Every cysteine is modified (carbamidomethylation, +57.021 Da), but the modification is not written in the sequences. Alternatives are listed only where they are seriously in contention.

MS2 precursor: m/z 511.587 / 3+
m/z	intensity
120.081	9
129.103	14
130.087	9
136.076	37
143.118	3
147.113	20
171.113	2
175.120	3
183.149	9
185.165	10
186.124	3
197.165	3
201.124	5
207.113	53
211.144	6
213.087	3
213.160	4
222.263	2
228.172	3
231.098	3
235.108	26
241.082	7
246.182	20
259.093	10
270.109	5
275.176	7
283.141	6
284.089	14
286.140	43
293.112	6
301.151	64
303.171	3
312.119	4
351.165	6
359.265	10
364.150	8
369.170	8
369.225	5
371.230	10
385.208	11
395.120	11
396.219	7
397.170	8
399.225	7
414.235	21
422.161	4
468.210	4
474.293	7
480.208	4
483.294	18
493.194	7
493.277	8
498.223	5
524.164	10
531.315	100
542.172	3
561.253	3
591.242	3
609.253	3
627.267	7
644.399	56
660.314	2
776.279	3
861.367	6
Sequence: AYEEAN[Ammonia-loss]DLLGDIVK, 70%; other, 30%
Measured neutral mass: 1531.739 Da
Peak assignments: 147.11 = y1; 246.18 = y2; 359.27 = y3; 474.29 = y4; 531.32 = y5; 644.40 = y6; 235.11 = b2; 364.15 = b3; 493.19 = b4; 776.28 = b7; 129.10 = y1-H2O; 130.09 = y1-NH3; 228.17 = y2-H2O; 207.11 = a2; 143.12 = internal LG-CO; 171.11 = internal LG; 185.17 = internal IV-CO; 213.16 = internal IV; 231.10 = internal EE-CO; 241.08 = internal EE-H2O; 259.09 = internal EE; 284.09 = internal AN[Ammonia-loss]D; 286.14 = internal LGD; 293.11 = internal YE; 385.21 = internal GDIV; 397.17 = internal AN[Ammonia-loss]DL; 399.23 = internal DLLG; 136.08 = Imm-Y

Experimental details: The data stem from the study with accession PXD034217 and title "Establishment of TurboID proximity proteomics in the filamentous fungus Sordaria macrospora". The sample material stems from Sordaria macrospora. Experimental condition: material: mycelium; medium: Sordaria Westergaard's medium with 50 nM biotin and 40 mg/L arginine; time: 4 days growth; treatment: biotin boost 10 µM, 30 min; extract: biotin affinity purification (Strep-Tactin). Cleaved with trypsin. Data acquired on Q Exactive HF. The peak lists were processed by MaxQuant, which moves fragments of known charge to their 1+ m/z.